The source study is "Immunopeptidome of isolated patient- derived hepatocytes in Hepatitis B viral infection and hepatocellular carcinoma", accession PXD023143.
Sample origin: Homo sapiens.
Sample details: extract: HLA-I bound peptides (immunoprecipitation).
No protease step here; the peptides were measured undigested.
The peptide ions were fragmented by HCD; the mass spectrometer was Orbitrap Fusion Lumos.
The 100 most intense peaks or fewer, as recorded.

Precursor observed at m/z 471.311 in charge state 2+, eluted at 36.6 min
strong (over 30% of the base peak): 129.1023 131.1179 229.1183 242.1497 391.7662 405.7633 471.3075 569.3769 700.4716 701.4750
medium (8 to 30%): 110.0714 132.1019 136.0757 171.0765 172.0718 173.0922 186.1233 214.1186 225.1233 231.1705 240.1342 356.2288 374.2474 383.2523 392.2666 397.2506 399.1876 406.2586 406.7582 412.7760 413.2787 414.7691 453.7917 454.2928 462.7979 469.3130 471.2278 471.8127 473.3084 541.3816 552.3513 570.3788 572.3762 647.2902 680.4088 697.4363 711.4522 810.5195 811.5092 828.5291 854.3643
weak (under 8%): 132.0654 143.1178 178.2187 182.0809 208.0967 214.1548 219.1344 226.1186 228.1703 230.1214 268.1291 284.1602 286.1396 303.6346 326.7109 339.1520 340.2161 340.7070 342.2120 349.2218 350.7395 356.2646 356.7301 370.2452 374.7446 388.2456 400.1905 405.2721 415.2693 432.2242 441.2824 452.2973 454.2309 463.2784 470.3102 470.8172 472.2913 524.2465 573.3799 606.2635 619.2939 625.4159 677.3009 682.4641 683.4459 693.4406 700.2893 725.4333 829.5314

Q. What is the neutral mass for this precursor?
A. 940.607 Da, i.e. (m/z − 1.00728) × 2.

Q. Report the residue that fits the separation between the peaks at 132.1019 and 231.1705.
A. It works out to 99.0686, which fits valine (V) (residue mass 99.0684).

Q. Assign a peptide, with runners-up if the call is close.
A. LQKVKNVL
Estimated probability: 99%

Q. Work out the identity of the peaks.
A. y1 132.1019, y2 231.1705, y4 473.3084, y5 572.3762, y6 700.4716, y6^2+ 350.7395, y7 828.5291, y7^2+ 414.7691, b2 242.1497, b3 370.2452, b4 469.3130, b6 711.4522, b6^2+ 356.2288, b7 810.5195, b7^2+ 405.7633, y6-NH3 683.4459, y7-NH3 811.5092, y7-NH3^2+ 406.2586, b2-NH3 225.1233, b6-H2O 693.4406, b7-NH3^2+ 397.2506, a2 214.1548, p-NH3^2+ 462.7979, p^2+ 471.3075, int VKN 342.2120, int KVK 356.2646, int VKNV 441.2824, int KVKN 470.3102, b6^2+ 13C 356.7301, y7-NH3^2+ 13C 406.7582, y7^2+ 13C 415.2693, p^2+ 13C 471.8127, y5 13C 573.3799, y6 13C 701.4750, y7 13C 829.5314

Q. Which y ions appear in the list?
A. y1, y2, y4, y5, y6 and y7.

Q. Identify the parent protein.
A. SH3 domain and tetratricopeptide repeat-containing protein 1 (SH3TC1, Q8TE82), residues 443 to 450.

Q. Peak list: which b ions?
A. b2, b3, b4, b6 and b7.

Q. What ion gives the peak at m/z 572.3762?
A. That's y5 at m/z 572.3762, in other words the last 5 residues (VKNVL), charge 1+.